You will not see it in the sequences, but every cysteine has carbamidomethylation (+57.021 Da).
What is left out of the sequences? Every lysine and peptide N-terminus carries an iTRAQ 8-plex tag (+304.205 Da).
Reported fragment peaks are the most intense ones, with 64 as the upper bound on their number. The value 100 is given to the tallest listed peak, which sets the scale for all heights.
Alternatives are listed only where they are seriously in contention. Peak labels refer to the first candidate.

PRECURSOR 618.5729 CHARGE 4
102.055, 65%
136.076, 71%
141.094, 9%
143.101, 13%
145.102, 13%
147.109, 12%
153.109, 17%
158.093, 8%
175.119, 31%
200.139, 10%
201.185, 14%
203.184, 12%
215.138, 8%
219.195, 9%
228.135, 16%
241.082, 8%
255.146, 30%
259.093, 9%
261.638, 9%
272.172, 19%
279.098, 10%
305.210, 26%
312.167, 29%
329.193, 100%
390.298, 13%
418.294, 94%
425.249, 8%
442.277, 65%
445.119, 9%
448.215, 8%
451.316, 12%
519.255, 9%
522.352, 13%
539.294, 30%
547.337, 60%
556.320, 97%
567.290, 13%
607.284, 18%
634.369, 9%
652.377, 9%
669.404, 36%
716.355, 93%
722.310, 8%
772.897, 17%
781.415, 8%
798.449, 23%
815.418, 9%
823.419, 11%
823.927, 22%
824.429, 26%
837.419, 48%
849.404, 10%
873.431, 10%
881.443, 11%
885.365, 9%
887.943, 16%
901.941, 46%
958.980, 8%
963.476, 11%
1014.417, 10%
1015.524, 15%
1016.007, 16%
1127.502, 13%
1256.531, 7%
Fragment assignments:
  329.19 y3
  556.32 y5
  418.29 b1
  716.36 b9²⁺
  136.08 Y immonium
  442.28 y4
  102.06 E immonium
  547.34 b2
  837.42 b11²⁺
  901.94 b12²⁺
  669.40 y6
  175.12 y1
  539.29 y5-NH3
  255.15 y2-NH3
  312.17 y3-NH3
  824.43 precursor³⁺
  305.21 whole tag
  798.45 y7
  823.93 y14²⁺
  272.17 y2
  772.90 b10²⁺
  228.14 internal LN
  390.30 a1
  881.44 y15²⁺
  200.14 internal LN-CO
  279.10 internal YD
  815.42 y14-NH3²⁺
  259.09 internal EE
  652.38 y6-NH3
  425.25 y4-NH3
  241.08 internal EE-H2O
  158.09 y1-NH3
  781.42 y7-NH3
First choice: IEYDAYRTDLEELNLGPR (prob. 99%)
Precursor mass error: -0.9 ppm
Matched intensity: 76%
Bond coverage: 13 of 17
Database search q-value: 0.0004
Source protein: Arfaptin-1 (Arfip1, Q9JHU5)
Location: 258-275
Residues whose order the peaks leave open: A5-D9

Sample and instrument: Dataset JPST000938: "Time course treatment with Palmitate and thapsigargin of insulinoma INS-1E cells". Species sampled: Rattus rattus. Recorded for this sample: material: INS-1E insulinoma cells; strain: INS-1E. Peptides were generated by digestion with trypsin. Instrument: LTQ Orbitrap Velos; fragmentation: HCD.